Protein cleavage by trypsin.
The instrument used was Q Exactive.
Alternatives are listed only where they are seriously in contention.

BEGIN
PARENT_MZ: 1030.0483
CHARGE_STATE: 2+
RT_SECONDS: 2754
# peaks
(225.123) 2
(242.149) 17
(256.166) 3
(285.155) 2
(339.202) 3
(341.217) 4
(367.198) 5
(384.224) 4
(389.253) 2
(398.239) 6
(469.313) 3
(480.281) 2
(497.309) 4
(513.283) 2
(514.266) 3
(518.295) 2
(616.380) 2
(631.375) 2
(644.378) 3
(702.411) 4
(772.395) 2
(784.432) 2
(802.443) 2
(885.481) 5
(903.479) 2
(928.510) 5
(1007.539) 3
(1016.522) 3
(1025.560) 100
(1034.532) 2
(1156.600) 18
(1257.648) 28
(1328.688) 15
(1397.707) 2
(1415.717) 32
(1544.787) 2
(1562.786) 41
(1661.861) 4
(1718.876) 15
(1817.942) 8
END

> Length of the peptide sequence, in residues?
Residues: 19.

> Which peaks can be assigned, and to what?
m/z 389.253: y3 +ITR
m/z 518.295: y4 +E
m/z 631.375: y5 +L
m/z 702.411: y6 +A
m/z 928.510: y8 +PE
m/z 1025.560: y9 +P
m/z 513.283: y9 2+
m/z 1156.600: y10 +M
m/z 1257.648: y11 +T
m/z 1328.688: y12 +A
m/z 1415.717: y13 +S
m/z 1562.786: y14 +F
m/z 1661.861: y15 +V
m/z 1718.876: y16 +G
m/z 1817.942: y17 +V
m/z 242.149: b2 +IQ
m/z 341.217: b3 +V
m/z 398.239: b4 +G
m/z 497.309: b5 +V
m/z 644.378: b6 +F
m/z 802.443: b8 +SA
m/z 1034.532: b10 +TM
m/z 1397.707: y13-H2O
m/z 1544.787: y14-H2O
m/z 225.123: b2-NH3
m/z 480.281: b5-NH3
m/z 784.432: b8-H2O
m/z 885.481: b9-H2O
m/z 1016.522: b10-H2O
m/z 469.313: a5
m/z 616.380: a6
m/z 256.166: int. VGV
m/z 285.155: int. QVG
m/z 384.224: int. QVGV

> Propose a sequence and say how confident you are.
{"IQVGVFSATMPPEALEITR": 0.99}